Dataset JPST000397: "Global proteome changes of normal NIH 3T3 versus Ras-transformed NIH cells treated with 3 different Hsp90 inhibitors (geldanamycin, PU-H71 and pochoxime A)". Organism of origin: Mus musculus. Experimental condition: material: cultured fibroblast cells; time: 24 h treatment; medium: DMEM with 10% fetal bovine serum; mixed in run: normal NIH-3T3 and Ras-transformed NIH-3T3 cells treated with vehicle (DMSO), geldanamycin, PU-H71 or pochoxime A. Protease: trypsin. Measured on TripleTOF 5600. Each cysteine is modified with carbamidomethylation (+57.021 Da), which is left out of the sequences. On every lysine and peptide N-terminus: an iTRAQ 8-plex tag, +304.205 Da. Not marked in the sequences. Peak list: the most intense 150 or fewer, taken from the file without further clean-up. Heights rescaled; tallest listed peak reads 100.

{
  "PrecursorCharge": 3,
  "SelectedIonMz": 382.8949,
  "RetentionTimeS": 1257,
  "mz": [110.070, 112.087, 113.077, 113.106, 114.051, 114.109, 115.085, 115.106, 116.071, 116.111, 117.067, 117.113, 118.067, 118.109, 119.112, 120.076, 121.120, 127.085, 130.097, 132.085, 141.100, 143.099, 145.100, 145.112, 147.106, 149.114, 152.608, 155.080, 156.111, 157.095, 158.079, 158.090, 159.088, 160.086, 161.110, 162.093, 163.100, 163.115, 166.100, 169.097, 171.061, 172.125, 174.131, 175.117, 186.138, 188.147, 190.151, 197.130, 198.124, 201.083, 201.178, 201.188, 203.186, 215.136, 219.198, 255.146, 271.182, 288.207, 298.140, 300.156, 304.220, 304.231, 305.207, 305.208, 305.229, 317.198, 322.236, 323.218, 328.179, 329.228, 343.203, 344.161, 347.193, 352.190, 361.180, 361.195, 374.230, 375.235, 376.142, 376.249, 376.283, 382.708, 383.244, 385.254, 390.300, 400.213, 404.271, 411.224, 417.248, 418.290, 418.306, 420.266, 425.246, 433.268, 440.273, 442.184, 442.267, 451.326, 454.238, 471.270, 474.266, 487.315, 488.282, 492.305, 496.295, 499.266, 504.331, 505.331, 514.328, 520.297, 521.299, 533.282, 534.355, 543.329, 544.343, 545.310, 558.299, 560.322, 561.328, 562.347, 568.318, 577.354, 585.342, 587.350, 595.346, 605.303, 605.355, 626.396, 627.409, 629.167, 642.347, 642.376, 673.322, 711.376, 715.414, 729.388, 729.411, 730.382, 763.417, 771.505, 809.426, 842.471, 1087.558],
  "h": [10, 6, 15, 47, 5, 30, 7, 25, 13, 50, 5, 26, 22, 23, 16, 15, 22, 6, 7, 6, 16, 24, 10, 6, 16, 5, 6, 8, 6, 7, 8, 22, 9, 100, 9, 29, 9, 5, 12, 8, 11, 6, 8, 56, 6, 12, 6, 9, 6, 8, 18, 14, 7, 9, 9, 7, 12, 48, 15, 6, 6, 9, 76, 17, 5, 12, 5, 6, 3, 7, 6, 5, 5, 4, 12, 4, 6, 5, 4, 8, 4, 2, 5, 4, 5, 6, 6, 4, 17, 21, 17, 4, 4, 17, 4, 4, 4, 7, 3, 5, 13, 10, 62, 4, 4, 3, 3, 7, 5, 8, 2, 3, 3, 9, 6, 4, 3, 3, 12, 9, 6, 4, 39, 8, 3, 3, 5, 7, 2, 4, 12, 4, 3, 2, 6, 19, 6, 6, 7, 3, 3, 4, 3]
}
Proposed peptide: LSGPAELR
Est. probability: 0.99
Modified residues: only the fixed ones | Monoisotopic mass: 1145.6711 Da | Mass error: -7.2 ppm | Bonds covered: 7 of 7 | From protein: Melanoma inhibitory activity protein 2 (Mia2, Q91ZV0) | Residues: 1227-1234 | Organism: Mus musculus | Order not shown by the fragments: none
Annotation: y4 (488.282), y1 (175.117), tag reporter (116.111), y2 (288.207), tag reporter (113.106), y5 (585.342), tag reporter (114.109), tag reporter (117.113), tag reporter (115.106), tag reporter (118.109), tag reporter (121.120), y1-NH3 (158.090), b1 (418.290), y7 (729.388), y3 (417.248), tag reporter (119.112), PAE internal (298.140), y2-NH3 (271.182), y6 (642.347), b2-H2O (487.315), b3 (562.347), b2 (505.331), y3-NH3 (400.213), b3-H2O (544.343), y5-NH3 (568.318), immonium R-NH3 (112.087), a1 (390.300), PAEL internal (411.224), a3 (534.355), y7-H2O (711.376)